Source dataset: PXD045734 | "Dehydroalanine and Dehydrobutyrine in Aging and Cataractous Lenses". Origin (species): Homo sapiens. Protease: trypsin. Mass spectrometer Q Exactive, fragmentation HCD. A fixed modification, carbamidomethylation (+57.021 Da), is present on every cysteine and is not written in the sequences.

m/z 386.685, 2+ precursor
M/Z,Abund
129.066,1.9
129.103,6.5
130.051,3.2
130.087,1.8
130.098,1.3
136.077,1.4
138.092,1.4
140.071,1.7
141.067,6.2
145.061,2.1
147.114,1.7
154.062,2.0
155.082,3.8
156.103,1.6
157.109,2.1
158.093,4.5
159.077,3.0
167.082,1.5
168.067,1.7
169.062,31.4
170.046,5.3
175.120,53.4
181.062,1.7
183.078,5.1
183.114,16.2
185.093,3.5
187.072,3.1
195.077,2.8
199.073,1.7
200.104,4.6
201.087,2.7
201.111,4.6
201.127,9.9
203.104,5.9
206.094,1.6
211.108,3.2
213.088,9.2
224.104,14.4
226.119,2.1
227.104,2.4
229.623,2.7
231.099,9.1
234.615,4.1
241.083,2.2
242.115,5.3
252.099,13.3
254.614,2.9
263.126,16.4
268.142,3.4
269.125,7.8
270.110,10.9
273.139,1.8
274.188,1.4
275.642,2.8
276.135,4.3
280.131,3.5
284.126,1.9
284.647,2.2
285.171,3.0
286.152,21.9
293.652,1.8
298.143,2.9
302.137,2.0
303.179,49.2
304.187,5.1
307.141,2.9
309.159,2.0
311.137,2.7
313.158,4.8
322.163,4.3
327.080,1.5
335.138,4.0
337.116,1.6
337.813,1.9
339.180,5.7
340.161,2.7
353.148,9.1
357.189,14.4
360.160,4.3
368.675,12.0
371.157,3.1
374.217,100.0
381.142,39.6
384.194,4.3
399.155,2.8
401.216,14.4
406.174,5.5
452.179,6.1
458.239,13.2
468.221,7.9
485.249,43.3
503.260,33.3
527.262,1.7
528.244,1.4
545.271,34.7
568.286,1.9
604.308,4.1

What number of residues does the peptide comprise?
A total of 7 residues.

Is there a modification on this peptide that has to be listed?
Yes, the peptide bears cyclisation to pyroglutamate on the N-terminus.

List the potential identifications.
[-17.0265]-QGTEAQR
Match confidence: secure, 99%

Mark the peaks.
141.07 is a2, 157.11 is y1-H2O, 158.09 is y1-NH3, 159.08 is internal-GT, 169.06 is b2, 175.12 is y1, 183.08 is internal-EA-H2O, 200.10 is internal-AQ, 201.09 is internal-EA, 203.10 is internal-TE-CO, 213.09 is internal-TE-H2O, 231.10 is internal-TE, 242.12 is a3, 252.10 is b3-H2O, 270.11 is b3, 284.13 is internal-TEA-H2O, 285.17 is y2-H2O, 286.15 is y2-NH3, 293.65 is y5-H2O^2, 302.14 is internal-TEA, 303.18 is y2, 322.16 is y6-H2O^2, 357.19 is y3-NH3, 371.16 is a4, 374.22 is y3, 381.14 is b4-H2O, 399.16 is b4, 452.18 is b5-H2O, 485.25 is y4-H2O, 503.26 is y4, 604.31 is y5

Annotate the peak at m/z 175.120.
At m/z 175.120: y1, corresponding to the last residue (R), charge 1+.

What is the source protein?
Filensin (BFSP1, Q12934), residues 112 to 118.